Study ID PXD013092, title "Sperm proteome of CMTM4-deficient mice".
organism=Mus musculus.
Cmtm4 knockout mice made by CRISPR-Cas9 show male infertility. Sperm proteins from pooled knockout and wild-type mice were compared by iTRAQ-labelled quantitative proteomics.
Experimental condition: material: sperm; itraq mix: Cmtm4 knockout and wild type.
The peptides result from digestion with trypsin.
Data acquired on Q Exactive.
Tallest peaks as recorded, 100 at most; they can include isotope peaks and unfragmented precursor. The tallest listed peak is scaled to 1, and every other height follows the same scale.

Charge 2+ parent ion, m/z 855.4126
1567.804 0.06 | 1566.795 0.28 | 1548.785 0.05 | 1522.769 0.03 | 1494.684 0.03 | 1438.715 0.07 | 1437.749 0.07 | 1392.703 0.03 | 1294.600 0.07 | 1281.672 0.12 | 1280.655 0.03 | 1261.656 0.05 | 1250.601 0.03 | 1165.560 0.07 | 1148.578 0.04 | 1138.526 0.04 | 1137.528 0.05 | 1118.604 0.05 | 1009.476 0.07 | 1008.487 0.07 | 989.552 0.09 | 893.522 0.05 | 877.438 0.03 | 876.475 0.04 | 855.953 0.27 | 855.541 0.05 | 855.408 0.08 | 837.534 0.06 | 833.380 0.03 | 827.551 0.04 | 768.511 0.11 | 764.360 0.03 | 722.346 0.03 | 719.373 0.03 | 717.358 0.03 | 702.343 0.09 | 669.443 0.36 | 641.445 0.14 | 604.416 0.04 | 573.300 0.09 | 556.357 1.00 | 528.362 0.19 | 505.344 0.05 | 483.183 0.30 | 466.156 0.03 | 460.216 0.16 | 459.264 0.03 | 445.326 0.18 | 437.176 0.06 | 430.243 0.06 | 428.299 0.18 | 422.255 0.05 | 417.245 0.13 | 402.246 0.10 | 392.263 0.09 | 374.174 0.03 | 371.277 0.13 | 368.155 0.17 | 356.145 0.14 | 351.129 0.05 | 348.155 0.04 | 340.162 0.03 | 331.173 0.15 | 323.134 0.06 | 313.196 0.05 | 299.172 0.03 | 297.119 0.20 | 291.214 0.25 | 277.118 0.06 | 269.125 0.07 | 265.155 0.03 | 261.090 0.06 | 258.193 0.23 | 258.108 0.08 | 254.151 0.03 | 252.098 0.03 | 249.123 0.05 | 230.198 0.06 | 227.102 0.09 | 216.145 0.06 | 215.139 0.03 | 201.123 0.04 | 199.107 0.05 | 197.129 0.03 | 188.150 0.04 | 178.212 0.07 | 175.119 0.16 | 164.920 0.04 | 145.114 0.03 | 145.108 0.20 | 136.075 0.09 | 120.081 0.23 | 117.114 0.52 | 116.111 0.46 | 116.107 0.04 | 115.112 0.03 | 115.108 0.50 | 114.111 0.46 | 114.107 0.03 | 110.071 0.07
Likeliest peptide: [iTRAQ4plex]-ADEIEMIMTDLER (confidence 0.90)
Mods: an iTRAQ 4-plex tag on the N-terminus; Elemental formula: C68[13C]3H120N17[15N]O26S2; Bond coverage: 9 of 12; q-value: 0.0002; Source protein: Homeobox protein cut-like 1 (Cux1, P53564); Position in protein: 226-238; Protein's organism: Mus musculus; Precursor neutral mass: 1708.811 Da
What each peak is:
175.119 → y1
417.245 → y3
764.360 → y6
877.438 → y7
1008.487 → y8
1137.528 → y9
1250.601 → y10
1494.684 → y12
216.145 → b1
331.173 → b2
460.216 → b3
573.300 → b4
702.343 → b5
833.380 → b6
374.174 → y6-NH3++
188.150 → a1
855.408 → parent++
145.108 → intact tag
114.107 → reporter ion
114.111 → reporter ion
115.108 → reporter ion
115.112 → reporter ion
116.107 → reporter ion
116.111 → reporter ion
117.114 → reporter ion
1138.526 → y9 isotope